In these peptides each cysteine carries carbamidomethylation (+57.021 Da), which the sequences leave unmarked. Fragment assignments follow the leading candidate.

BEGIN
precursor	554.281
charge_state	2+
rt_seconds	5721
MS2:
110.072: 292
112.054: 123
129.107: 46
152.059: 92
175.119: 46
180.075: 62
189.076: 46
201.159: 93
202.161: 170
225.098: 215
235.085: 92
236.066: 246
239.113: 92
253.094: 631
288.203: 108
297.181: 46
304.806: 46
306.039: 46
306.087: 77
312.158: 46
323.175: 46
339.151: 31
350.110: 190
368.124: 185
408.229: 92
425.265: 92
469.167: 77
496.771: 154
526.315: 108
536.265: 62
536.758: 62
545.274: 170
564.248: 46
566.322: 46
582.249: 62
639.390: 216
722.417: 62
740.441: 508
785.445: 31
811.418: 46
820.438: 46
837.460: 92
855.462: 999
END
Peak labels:
y1	175.12
y2	288.20
y3	425.27
y4	526.32
y5	639.39
y6	740.44
y7	855.46
y8++	496.77
b2	253.09
b3	368.12
b4	469.17
b4++	235.09
b5	582.25
y3-NH3	408.23
y6-H2O	722.42
y7-H2O	837.46
b3-H2O	350.11
b5-H2O	564.25
a2	225.10
parent-H2O++	545.27
int. TH	239.11
immonium H	110.07
Putative IDs:
1. DHDTLTHLR | 0.99
Theoretical neutral mass: 1106.5469 Da; Intensity explained: 75%; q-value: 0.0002

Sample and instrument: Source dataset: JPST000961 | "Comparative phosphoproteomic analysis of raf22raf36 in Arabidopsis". Sample from Arabidopsis thaliana. The study examines how the Raf-like kinases Raf36 and Raf22, which act downstream of SnRK2 kinases, shape abscisic acid (ABA) signalling in Arabidopsis. Phosphoproteomes of wild-type and raf22raf36-1 double mutant plants were compared to find proteins phosphorylated downstream of these kinases. Protein digestion was performed with trypsin. Instrument | TripleTOF 5600.